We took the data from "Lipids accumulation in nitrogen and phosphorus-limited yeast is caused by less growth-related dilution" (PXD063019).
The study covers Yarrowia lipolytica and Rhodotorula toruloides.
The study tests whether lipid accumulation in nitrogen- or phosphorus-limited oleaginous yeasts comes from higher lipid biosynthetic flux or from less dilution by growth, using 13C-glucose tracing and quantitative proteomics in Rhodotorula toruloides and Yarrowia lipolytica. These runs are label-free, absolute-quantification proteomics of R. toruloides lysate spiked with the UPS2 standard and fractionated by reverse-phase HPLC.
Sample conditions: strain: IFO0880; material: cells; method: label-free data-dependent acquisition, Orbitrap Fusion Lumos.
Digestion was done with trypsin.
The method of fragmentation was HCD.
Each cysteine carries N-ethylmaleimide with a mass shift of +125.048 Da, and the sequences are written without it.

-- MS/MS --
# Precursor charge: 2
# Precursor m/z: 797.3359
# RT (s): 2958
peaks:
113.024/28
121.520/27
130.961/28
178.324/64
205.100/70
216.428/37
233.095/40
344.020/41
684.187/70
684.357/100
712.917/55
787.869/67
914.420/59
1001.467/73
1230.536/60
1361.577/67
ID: TMMNDSFETAYQR
Probability: 90%
Theoretical neutral mass: 1592.6599 Da
Mass error: -1.7 ppm
Matched intensity: 35%
Bond coverage: 3 of 12
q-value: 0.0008
Interpreted peaks:
y8	1001.467
y10	1230.536
y11	1361.577
b2	233.095
a2	205.100